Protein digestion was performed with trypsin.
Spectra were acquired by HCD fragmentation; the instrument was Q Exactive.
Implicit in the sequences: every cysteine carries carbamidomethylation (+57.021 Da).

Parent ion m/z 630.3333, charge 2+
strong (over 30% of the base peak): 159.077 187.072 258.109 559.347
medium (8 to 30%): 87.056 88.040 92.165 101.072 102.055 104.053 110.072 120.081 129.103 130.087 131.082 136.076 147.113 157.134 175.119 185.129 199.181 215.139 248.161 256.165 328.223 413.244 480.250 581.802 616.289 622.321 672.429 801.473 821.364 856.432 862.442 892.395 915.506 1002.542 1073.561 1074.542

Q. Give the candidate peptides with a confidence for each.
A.
* DAASNEIPTLTK, probability 0.99

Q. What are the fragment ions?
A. y1 (147.11), y2 (248.16), y5 (559.35), y6 (672.43), y7 (801.47), y9 (1002.54), b2 (187.07), b3 (258.11), y1-H2O (129.10), y1-NH3 (130.09), a1 (88.04), a2 (159.08), internal TL (215.14), immonium N (87.06), immonium E (102.06)

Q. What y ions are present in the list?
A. y1, y2, y5, y6, y7 and y9.